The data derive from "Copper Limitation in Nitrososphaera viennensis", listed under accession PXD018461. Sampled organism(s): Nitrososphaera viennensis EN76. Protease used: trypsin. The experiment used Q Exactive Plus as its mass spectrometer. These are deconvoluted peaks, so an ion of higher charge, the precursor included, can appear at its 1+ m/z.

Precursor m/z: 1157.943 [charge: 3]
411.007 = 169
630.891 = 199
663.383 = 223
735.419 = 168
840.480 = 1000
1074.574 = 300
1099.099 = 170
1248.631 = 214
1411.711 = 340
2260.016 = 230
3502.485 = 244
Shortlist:
1. LAIDHLIQELHAEHLVDIYSSSFPPQVMIR: uncertain
Precursor neutral mass: 3470.807 Da
Assigned peaks: y7 at 840.480, y12 at 1411.711, y9 at 1074.574, b6 at 663.383, y11 at 1248.631